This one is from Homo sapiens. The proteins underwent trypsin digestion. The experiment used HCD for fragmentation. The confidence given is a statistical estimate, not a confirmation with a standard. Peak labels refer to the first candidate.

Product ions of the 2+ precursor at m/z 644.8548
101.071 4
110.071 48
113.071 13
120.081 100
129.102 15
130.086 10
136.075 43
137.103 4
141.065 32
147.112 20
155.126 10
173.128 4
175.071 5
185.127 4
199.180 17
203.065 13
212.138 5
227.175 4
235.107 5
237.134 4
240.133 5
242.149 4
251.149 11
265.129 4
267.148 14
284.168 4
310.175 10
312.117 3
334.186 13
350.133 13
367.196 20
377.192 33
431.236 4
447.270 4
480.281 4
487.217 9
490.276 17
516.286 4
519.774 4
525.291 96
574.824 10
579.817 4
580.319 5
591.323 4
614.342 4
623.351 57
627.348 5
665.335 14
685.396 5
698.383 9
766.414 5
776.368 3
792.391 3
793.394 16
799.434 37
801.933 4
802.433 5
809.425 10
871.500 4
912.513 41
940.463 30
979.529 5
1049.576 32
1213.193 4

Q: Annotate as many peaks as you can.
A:
* 147.11 = y1
* 310.18 = y2
* 367.20 = y3
* 480.28 = y4
* 627.35 = y5
* 698.38 = y6
* 799.43 = y7
* 912.51 = y8
* 1049.58 = y9
* 525.29 = y9(2+)
* 574.82 = y10(2+)
* 141.07 = b1
* 240.13 = b2
* 377.19 = b3
* 490.28 = b4
* 591.32 = b5
* 809.43 = b7
* 979.53 = b9
* 129.10 = y1-H2O
* 130.09 = y1-NH3
* 516.29 = y9-H2O(2+)
* 113.07 = a1
* 212.14 = a2
* 237.13 = internal VH
* 251.15 = internal HL
* 110.07 = Imm-H
* 120.08 = Imm-F
* 136.08 = Imm-Y

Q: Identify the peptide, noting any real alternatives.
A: [Carbamyl]-PVHLTAFLGYK (confidence 99%)

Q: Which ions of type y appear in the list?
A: y1, y2, y3, y4, y5, y6, y7, y8, y9 and y10.

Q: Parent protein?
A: Large ribosomal subunit protein uL3 (RPL3, P39023), residues 40 to 50 (other genes whose proteins hold it: 1).

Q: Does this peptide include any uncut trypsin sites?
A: No, none.